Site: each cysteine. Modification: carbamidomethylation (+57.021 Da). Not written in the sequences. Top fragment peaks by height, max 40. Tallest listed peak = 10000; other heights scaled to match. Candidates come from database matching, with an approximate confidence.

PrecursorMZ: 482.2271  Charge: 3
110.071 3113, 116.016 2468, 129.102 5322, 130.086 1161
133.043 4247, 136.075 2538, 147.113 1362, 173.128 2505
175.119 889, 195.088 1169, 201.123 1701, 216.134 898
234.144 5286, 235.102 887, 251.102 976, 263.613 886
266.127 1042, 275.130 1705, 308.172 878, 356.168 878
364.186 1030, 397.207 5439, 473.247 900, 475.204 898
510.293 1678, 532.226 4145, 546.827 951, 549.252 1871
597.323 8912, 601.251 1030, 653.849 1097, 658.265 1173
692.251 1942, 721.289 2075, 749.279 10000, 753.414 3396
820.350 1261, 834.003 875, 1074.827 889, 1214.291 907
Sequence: CRGTGCGVSLYSK
How sure: confident
Next best: none found
Formula: C58H97N19O20S2
Monoisotopic mass: 1443.6599 Da
Precursor error: -0.3 ppm
Share of listed intensity explained: 70%
Bonds covered: 9 of 12
Precursor neutral mass: 1443.659 Da
Residues the ladder does not order: C1-T4
Marked peaks:
  129.102 y1-H2O
  130.086 y1-NH3
  133.043 a1
  136.075 imm(Y)
  147.113 y1
  173.128 int. SL-CO
  201.123 int. SL
  216.134 y2-H2O
  234.144 y2
  251.102 int. YS
  364.186 int. SLY
  397.207 y3
  475.204 b4
  510.293 y4
  532.226 b5
  597.323 y5
  721.289 a7
  749.279 b7
  753.414 y7

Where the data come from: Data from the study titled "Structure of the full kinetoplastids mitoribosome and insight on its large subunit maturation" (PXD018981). The study's record names Leishmania tarentolae and Trypanosoma cruzi cruzi. Proteins were proteolysed with trypsin. The mass spectrometer was Q Exactive.